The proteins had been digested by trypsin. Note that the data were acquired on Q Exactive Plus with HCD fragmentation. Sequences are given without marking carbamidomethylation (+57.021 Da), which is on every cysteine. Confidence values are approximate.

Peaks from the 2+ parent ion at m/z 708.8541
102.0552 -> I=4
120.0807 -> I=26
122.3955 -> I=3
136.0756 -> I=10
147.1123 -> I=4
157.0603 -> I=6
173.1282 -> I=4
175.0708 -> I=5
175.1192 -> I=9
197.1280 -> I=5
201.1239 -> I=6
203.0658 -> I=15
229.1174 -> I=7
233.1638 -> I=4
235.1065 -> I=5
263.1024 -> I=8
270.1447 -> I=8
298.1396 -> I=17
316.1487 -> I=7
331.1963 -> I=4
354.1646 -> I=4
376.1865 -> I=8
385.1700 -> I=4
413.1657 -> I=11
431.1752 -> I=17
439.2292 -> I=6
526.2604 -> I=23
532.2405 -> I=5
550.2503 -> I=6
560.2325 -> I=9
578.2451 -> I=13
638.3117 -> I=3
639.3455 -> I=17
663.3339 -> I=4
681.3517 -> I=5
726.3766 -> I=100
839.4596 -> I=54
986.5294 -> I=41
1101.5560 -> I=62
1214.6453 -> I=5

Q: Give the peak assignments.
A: 175.1192 [y1 +R], 439.2292 [y3 +YT], 526.2604 [y4 +S], 639.3455 [y5 +L], 726.3766 [y6 +S], 839.4596 [y7 +I], 986.5294 [y8 +F], 1101.5560 [y9 +D], 1214.6453 [y10 +I], 203.0658 [b2 +N(deam)S], 316.1487 [b3 +I], 431.1752 [b4 +D], 578.2451 [b5 +F], 298.1396 [b3-H2O], 413.1657 [b4-H2O], 560.2325 [b5-H2O], 175.0708 [a2], 550.2503 [a5], 173.1282 [int. SI-CO], 201.1239 [int. SI], 229.1174 [int. ID], 235.1065 [int. DF-CO], 263.1024 [int. DF], 376.1865 [int. IDF], 120.0807 [imm(F)], 136.0756 [imm(Y)]

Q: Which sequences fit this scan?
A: N(deam)SIDFISLSYTR (firm)

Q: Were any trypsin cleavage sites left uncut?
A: Zero missed sites.